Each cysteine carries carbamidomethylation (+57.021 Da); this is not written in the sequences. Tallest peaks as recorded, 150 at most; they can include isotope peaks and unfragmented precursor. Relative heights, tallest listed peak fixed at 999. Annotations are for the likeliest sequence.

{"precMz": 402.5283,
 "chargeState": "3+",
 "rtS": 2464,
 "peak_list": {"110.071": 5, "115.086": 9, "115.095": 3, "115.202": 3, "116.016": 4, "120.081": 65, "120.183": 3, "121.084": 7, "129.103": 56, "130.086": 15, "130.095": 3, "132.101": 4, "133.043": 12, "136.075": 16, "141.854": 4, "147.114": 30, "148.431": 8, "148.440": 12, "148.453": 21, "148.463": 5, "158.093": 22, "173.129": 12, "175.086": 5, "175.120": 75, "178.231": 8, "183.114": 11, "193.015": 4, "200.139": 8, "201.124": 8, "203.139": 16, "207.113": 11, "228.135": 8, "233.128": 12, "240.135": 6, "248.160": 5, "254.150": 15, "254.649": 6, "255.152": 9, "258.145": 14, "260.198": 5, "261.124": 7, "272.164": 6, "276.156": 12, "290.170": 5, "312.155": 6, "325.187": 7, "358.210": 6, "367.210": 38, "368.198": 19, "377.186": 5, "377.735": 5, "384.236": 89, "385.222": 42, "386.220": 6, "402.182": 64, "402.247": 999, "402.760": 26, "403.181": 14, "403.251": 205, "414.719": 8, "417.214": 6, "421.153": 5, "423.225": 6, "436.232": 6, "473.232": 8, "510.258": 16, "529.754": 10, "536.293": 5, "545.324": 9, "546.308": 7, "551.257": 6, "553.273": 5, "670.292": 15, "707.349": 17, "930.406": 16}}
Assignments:
- 147.114: y1 +K
- 276.156: y2 +E
- 423.225: y3 +F
- 510.258: y4 +S
- 670.292: y5 +C
- 529.754: y8^2+ +KPY
- 536.293: b4
- 930.406: b7 +CSF
- 129.103: y1-H2O
- 130.086: y1-NH3
- 258.145: y2-H2O
- 421.153: internal PYC
- 120.081: F immonium
- 133.043: C(cam) immonium
- 136.075: Y immonium
- 121.084: F immonium 13C
Candidates, best first:
1. FKPYCSFEK (99%)
PTMs: only the fixed ones; Elemental formula: C57H80N12O15S; Calculated mass: 1204.5587 Da; Error: +3.6 ppm; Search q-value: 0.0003; From protein: E3 ubiquitin-protein ligase UBR4 (Ubr4, A2AN08); Position in protein: 4635-4643; Neutral mass: 1204.563 Da; Stretches of unproven order: K2-Y4

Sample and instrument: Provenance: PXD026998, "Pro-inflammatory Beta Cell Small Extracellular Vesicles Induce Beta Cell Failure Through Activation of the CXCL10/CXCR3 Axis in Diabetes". Taxon: Mus musculus. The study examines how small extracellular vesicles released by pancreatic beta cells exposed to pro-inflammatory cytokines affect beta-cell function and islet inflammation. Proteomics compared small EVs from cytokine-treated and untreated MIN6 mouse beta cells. Sample conditions: strain: MIN6; material: small extracellular vesicles from beta cells; treatment: pro-inflammatory cytokines. The protease used was trypsin. The spectra come from Orbitrap Fusion Lumos, and fragmentation was by HCD.